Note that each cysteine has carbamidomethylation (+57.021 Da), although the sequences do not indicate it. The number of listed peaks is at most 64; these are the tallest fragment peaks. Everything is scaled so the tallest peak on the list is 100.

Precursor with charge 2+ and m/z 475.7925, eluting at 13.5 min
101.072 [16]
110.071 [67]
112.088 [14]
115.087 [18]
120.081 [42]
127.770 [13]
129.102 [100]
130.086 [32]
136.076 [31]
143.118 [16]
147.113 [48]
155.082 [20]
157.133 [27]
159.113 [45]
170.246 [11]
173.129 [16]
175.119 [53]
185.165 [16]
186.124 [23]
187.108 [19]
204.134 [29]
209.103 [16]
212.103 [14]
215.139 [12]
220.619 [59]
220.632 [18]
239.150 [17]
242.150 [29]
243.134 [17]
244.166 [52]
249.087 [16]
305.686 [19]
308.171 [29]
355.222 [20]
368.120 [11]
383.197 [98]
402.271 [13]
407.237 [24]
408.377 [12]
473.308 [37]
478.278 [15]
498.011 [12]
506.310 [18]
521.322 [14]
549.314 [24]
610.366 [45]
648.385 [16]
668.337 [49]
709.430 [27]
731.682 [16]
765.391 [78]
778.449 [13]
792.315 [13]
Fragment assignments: {"a2": 101.072, "H immonium": 110.071, "y1-H2O": 129.102, "y1-NH3": 130.086, "y1": 147.113, "y2-H2O": 186.124, "y2-NH3": 187.108, "y2": 204.134, "b3": 242.150, "y6²⁺": 305.686, "int. VHA": 308.171, "y7²⁺": 355.222, "y4": 402.271, "int. GIVH": 407.237, "y5": 473.308, "b5": 478.278, "a6": 521.322, "b6": 549.314, "y6": 610.366, "b7": 648.385, "y7": 709.430}
Sequence: AGIVHAVVGK
Confidence: 99%
PTMs: none; Molecular formula: C43H75N13O11; Precursor mass error: -0.5 ppm; Share of listed intensity explained: 43%; Bond coverage: 7 of 9; Observed mass: 949.570 Da

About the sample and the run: Sample details: organism: Homo sapiens; material: ancient dental calculus; protein fraction: insoluble (GuHCl). Proteolysis was carried out with trypsin.